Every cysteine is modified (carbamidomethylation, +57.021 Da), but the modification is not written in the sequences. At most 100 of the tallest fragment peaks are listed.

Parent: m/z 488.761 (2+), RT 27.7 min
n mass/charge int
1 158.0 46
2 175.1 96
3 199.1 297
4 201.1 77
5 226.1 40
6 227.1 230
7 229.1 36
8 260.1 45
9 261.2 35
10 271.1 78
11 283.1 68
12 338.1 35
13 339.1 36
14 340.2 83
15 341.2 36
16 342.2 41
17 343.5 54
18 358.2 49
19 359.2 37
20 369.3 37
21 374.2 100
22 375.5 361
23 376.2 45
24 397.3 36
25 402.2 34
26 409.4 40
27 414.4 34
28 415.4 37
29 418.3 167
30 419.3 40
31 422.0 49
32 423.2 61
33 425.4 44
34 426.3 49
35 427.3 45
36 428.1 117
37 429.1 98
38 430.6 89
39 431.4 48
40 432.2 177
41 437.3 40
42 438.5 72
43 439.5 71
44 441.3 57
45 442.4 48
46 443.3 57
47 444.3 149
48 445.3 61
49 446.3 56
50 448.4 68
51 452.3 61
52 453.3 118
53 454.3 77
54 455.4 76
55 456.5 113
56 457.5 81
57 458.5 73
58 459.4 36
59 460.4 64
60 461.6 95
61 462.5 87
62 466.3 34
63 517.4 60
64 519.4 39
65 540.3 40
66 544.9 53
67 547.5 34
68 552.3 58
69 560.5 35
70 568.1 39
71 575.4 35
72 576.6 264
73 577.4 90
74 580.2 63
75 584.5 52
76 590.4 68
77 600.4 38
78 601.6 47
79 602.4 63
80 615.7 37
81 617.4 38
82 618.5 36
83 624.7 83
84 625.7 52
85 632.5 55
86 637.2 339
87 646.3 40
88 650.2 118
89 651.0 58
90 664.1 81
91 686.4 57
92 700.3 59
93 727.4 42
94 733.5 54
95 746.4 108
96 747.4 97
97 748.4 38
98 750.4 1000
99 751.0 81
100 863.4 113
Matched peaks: 199.1 a2+, 227.1 b2+, 340.2 b3+, 375.5 y6++, 432.2 y7++, 602.4 b5+, 637.2 y5+, 750.4 y6+, 863.4 y7+
Hits:
#1 ILLM[Oxidation]DNNK, 90%
Bonds covered: 4 of 7
Observed mass: 975.507 Da

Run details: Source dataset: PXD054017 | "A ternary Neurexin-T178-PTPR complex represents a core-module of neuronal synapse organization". Species listed for the study: Mus musculus and Rattus norvegicus. Protease for the digest: trypsin. These are CID spectra. Fragment m/z values are accurate only to about 0.5.